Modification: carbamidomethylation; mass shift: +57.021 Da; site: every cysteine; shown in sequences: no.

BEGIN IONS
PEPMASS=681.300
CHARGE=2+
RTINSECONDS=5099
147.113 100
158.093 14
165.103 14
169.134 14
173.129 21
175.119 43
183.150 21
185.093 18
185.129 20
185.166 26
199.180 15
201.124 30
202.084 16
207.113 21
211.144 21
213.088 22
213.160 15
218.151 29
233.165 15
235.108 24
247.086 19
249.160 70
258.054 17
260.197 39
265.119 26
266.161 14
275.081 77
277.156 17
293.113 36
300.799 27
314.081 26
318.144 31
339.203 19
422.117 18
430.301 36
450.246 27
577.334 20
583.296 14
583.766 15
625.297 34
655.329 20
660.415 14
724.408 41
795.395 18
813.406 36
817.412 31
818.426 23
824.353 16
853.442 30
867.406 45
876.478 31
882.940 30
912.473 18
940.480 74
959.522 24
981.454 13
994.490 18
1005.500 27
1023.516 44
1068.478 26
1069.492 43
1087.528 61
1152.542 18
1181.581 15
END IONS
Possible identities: {"NCM[Oxidation]SEFM[Oxidation]GLIK": "high"}
PTMs: oxidation on M3 and oxidation on M7 | Taxon: Rattus norvegicus | Observed mass: 1360.585 Da | Stretches of unproven order: N1-C2, G8-L9
Ions assigned: {"y1": 147.113, "b2": 275.081, "y8": 940.480, "y9": 1087.528, "y9-CH4SO": 1023.516, "y9-H2O": 1069.492, "y6": 724.408, "y2": 260.197, "y4": 430.301, "y8-CH4SO": 876.478, "y7": 853.442, "y5": 577.334, "a2": 247.086, "b3": 422.117, "b2-NH3": 258.054}

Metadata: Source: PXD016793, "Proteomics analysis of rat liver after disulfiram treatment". Biological source: Rattus norvegicus. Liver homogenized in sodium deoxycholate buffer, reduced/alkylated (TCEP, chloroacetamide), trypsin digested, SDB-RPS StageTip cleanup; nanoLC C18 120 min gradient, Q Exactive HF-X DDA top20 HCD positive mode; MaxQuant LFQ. Sample details: strain: Sprague-Dawley; material: liver; treatment: none (standard diet alone); dose: 0 mg/kg body weight; medium: standard diet; time: 12 weeks. Proteins were subjected to digestion with trypsin. MS/MS fragmentation: HCD.